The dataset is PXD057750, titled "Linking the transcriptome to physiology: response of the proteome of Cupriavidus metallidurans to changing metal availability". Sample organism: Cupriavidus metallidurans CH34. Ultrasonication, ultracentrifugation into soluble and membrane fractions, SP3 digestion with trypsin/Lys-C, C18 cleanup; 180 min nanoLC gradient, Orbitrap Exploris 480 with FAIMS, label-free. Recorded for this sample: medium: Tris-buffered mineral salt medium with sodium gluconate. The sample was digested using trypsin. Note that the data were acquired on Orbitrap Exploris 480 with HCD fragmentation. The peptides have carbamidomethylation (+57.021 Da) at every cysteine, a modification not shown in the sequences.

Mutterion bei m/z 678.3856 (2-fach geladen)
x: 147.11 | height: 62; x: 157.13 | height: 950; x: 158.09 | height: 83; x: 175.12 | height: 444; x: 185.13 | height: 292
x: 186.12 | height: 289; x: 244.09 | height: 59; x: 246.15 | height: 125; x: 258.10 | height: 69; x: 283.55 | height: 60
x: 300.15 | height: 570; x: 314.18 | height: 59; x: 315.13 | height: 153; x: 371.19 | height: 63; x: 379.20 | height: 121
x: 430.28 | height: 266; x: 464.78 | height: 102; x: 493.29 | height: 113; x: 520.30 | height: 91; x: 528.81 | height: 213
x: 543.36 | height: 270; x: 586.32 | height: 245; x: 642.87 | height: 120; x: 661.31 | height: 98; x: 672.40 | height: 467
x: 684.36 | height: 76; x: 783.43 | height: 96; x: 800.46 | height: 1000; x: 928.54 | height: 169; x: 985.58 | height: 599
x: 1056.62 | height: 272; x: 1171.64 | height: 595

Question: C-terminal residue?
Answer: Arginine [R].

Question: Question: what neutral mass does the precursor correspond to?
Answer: That works out to 1354.757 Da: (m/z − 1.00728) × 2.

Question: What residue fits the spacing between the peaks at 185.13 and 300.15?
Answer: The match is aspartate (D): gap 115.02, residue mass 115.03.

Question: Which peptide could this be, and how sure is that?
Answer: AIDAGKQEIALAR - firm, 99%

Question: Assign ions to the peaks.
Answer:
- 157.13: a2
- 158.09: y1-NH3
- 175.12: y1
- 185.13: b2
- 186.12: int GK
- 244.09: int DAG
- 246.15: y2
- 300.15: b3
- 314.18: int GKQ
- 371.19: b4
- 430.28: y4
- 464.78: y8(2+)
- 493.29: y9(2+)
- 520.30: y10-NH3(2+)
- 528.81: y10(2+)
- 543.36: y5
- 586.32: y11(2+)
- 642.87: y12(2+)
- 672.40: y6
- 684.36: b7
- 783.43: y7-NH3
- 800.46: y7
- 928.54: y8
- 985.58: y9
- 1056.62: y10
- 1171.64: y11

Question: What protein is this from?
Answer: TRAP dicarboxylate transporter, DctP subunit (Rmet_1150, Q1LP90), residues 268 to 280.